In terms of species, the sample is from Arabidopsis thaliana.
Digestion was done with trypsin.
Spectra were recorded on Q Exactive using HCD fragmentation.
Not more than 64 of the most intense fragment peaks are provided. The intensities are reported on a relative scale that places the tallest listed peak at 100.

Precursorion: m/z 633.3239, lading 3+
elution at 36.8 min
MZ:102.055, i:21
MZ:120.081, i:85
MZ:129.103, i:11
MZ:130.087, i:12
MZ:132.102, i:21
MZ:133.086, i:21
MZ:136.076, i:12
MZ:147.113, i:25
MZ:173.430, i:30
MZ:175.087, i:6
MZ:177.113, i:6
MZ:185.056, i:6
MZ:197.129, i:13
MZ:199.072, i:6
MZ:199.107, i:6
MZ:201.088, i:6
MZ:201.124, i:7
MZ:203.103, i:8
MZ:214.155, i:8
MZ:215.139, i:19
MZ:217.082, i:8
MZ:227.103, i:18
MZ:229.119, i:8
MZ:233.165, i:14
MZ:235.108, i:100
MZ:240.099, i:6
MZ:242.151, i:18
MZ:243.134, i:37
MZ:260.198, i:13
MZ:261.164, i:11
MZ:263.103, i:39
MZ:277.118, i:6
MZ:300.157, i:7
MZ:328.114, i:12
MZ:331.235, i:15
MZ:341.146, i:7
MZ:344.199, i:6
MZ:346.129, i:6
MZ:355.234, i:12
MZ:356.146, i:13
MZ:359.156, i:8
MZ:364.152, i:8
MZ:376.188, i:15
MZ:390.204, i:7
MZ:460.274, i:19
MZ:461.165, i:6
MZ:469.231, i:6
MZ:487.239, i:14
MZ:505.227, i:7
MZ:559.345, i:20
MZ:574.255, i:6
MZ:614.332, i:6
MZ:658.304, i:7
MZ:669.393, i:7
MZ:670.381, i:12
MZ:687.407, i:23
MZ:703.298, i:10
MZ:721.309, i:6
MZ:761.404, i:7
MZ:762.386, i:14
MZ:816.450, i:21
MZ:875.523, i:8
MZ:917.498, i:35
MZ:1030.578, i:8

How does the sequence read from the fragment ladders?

The precursor has m/z 633.3239 and charge 3+, which gives a neutral mass of 1896.950 Da.

y series, read from the C-terminus, starting from water plus a proton (19.018):
y1 147.113: +128.095 = K
y2 260.198: +113.085 = L/I
y3 331.235: +71.037 = A
y4 460.274: +129.039 = E
y5 559.345: +99.071 = V
y6 687.407: +128.062 = Q
y7 816.450: +129.043 = E
y8 917.498: +101.048 = T
y9 1030.578: +113.080 = L/I
MH+ exceeds the last y ion by 867.38, corresponding to a gap of unknown composition

b series | from N-terminus | start H+ (1.007):
b2 263.103: +262.096 = a gap that may be D + F, or M + M (this step gives no order)
b3 376.188: +113.085 = L/I
b4 505.227: +129.039 = E
b6 721.309: +216.082 = a gap that may be D + T, or E + S (this step gives no order)

Given the precursor mass, the b ion at 721.309 and the y ion at 1030.578 break bonds that are 147.08 apart: F

So far the sequence reads [262.096]LE[216.082]FLTEQVEALK, with masses in place of the unread parts. L stands for leucine or isoleucine, which have the same mass.

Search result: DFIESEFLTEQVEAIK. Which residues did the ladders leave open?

The gap of 262.096 is DF, calculated 262.095.
The gap of 216.082 is SE, calculated 216.075.
Peptide mass: 1896.936 Da (calculated).

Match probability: 0.99
Peak identities: a2 235.108 | imm F 120.081 | b2 263.103 | int IE 243.134 | y8 917.498 | y1 147.113 | y6 687.407 | imm E 102.055 | y7 816.450 | y5 559.345 | y4 460.274 | int LT 215.139 | y3 331.235 | b3 376.188 | int LT-18 197.129 | y2 260.198 | y1-17 130.087 | y6-17 670.381 | y1-18 129.103 | b6-18 703.298 | int ES 217.082 | int TEQ 359.156 | int SEF 364.152 | y9 1030.578 | int VE 229.119 | int VEA 300.157 | int VE-28 201.124 | int FIE 390.204 | y6-18 669.393 | b4 505.227 | int TEQ-18 341.146 | b6 721.309 | int ES-18 199.072 | b5-18 574.255 | int EF 277.118 | int EA 201.088